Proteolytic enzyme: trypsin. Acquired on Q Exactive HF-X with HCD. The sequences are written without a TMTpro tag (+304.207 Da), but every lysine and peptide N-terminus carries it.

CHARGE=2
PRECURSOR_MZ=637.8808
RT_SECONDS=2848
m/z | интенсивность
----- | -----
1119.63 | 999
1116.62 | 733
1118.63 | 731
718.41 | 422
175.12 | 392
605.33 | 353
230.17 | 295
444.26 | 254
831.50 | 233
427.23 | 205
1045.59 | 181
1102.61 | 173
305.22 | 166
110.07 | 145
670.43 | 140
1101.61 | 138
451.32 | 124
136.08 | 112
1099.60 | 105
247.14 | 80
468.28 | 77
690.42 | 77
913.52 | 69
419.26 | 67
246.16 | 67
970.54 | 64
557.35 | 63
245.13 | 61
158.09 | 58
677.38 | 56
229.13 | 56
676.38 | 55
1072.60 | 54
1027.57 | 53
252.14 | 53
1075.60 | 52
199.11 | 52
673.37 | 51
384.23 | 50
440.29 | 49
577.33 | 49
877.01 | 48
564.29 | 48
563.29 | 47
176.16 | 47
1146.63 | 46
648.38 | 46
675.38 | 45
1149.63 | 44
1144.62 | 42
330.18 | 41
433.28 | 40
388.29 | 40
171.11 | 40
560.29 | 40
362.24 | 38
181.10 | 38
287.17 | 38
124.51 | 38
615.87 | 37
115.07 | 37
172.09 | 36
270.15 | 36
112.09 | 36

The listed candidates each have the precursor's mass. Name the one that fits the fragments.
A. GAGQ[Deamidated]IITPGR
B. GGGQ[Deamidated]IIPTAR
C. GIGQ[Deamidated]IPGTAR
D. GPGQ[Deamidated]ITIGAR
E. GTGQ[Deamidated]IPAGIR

Option B. Compare the matched b and y ions: 4 for A, 11 for B, 4 for C, 4 for D and 3 for E.

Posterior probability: 0.98
Assigned peaks:
b5: 718.41
y1: 175.12
b4: 605.33
y4: 444.26
b6: 831.50
y4-NH3: 427.23
intact tag: 305.22
y6: 670.43
a5: 690.42
y9: 913.52
b2: 419.26
y2: 246.16
y5: 557.35
y1-NH3: 158.09
y2-NH3: 229.13
internal-PTA-H2O: 252.14
a4: 577.33
y3-NH3: 330.18
b1: 362.24
internal-PTA: 270.15
immonium R-NH3: 112.09